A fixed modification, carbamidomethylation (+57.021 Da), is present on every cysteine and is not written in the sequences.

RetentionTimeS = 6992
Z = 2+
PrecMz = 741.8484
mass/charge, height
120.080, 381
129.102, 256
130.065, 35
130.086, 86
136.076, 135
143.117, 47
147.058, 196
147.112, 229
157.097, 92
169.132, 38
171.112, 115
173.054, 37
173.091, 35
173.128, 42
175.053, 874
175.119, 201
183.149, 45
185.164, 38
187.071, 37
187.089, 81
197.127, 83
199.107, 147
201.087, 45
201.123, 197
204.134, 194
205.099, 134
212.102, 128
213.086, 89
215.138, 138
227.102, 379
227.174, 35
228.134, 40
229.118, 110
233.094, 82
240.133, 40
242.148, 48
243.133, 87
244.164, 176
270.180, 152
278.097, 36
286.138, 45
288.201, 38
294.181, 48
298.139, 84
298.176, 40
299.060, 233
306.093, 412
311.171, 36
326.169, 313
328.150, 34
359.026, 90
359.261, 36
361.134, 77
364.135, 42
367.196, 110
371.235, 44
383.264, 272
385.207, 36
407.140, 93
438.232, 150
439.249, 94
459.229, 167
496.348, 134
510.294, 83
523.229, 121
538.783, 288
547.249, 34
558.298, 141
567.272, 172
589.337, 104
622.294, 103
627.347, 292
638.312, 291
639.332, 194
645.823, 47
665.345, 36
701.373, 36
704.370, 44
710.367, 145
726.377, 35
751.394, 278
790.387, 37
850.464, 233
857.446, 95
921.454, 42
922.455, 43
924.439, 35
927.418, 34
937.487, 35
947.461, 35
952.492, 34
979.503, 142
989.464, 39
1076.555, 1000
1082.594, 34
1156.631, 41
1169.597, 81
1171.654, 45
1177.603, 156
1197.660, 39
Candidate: [+43.0058]-MMTPEVLAEAYGK
How sure: very high, 99%
Runners-up: none close
Mods: carbamylation on the N-terminus | Monoisotopic mass: 1481.6894 Da | Precursor mass error: -4.8 ppm | Intensity explained: 57% | Bond coverage: 12 of 12 | Observed mass: 1481.682 Da
Assignments: 129.102 y1-H2O; 130.086 y1-NH3; 136.076 Y immonium; 147.058 a1; 147.112 y1; 171.112 int. TP-CO; 173.091 int. AE-CO; 175.053 b1; 199.107 int. TP; 201.087 int. AE; 201.123 int. EV-CO; 204.134 y2; 205.099 int. MT-CO; 227.102 int. PE; 229.118 int. EV; 233.094 int. MT; 278.097 a2; 306.093 b2; 326.169 int. PEV; 328.150 int. TPE; 367.196 y3; 385.207 int. LAEA; 407.140 b3; 438.232 y4; 538.783 y10++; 567.272 y5; 638.312 y6; 639.332 int. PEVLAE; 645.823 y12-H2O++; 751.394 y7; 850.464 y8; 979.503 y9; 1076.555 y10; 1177.603 y11

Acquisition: The analysed material came from Homo sapiens. Sample details: run type: fraction series; strain: HEK293; material: cells; dose: 1 mg peptide; fraction: 01. Protease: trypsin. The experiment used HCD for fragmentation.